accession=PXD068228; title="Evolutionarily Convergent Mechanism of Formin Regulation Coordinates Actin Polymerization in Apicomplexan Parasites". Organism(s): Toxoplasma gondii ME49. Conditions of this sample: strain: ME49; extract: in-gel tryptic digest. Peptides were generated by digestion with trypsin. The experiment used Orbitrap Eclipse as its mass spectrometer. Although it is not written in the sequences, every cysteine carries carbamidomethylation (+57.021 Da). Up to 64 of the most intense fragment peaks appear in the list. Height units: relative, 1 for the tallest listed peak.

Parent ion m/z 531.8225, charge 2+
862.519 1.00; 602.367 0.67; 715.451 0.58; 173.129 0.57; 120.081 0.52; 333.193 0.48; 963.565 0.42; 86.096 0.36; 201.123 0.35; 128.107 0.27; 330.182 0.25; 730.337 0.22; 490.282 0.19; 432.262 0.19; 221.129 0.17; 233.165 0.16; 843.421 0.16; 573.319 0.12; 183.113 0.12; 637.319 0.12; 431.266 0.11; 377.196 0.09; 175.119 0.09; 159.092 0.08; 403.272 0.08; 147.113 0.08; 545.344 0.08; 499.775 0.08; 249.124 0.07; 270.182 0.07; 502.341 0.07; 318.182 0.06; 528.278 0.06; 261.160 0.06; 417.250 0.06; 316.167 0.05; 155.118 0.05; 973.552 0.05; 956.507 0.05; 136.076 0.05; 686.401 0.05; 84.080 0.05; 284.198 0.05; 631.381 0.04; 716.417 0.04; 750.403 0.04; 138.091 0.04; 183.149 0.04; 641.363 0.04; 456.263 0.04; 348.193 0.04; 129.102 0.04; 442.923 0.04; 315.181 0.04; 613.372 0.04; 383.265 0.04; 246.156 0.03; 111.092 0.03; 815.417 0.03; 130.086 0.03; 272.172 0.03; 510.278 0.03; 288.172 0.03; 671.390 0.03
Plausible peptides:
#1 VTFLGLVWK (very high, 99%)
Mods: none
Calculated monoisotopic mass: 1061.6274 Da
Precursor mass error: +2.9 ppm
Intensity explained: 75%
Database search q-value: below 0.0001
Species: Toxoplasma gondii
Ions assigned:
y(1): 147.113
y(2): 333.193
y(3): 432.262
y(4): 545.344
y(5): 602.367
y(6): 715.451
y(7): 862.519
y(8): 963.565
b(2): 201.123
b(3): 348.193
b(6): 631.381
y(1)-H2O: 129.102
y(1)-NH3: 130.086
y(2)-H2O: 315.181
y(2)-NH3: 316.167
b(2)-H2O: 183.113
b(3)-H2O: 330.182
b(6)-H2O: 613.372
a(2): 173.129
int TF-CO: 221.129
int FL-CO: 233.165
int TF: 249.124
int FL: 261.160
int GLV: 270.182
int LGL: 284.198
int FLG: 318.182
int LGLV: 383.265
int FLGL: 431.266
int GLVW: 456.263
imm. K-NH3: 84.080
imm. L/I: 86.096
imm. F: 120.081
imm. W: 159.092